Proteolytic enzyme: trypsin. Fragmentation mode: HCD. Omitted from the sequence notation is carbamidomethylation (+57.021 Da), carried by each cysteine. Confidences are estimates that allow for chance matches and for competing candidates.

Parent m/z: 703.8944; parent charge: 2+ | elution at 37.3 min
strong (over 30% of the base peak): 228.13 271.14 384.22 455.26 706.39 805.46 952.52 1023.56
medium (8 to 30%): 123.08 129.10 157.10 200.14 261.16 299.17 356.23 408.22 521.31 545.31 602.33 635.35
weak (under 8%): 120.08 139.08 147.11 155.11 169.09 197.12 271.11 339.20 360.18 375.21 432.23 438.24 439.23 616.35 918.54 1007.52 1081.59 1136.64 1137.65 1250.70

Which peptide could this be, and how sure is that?
1. [Carbamyl]-LNLAFVANLFNK, firm

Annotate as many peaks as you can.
{"120.08": "immonium F", "129.10": "a1", "147.11": "y1", "157.10": "b1", "200.14": "int NL-CO", "228.13": "int NL", "261.16": "y2", "271.14": "b2", "299.17": "int NLA", "356.23": "a3", "375.21": "int NLF", "384.22": "b3", "408.22": "y3", "432.23": "int FVAN", "438.24": "b4-NH3", "455.26": "b4", "521.31": "y4", "602.33": "b5", "635.35": "y5", "706.39": "y6", "805.46": "y7", "952.52": "y8", "1023.56": "y9", "1136.64": "y10", "1250.70": "y11"}

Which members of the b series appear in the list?
b1, b2, b3, b4 and b5.

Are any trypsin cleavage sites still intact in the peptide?
Zero missed sites.

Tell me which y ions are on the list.
y1, y2, y3, y4, y5, y6, y7, y8, y9, y10 and y11.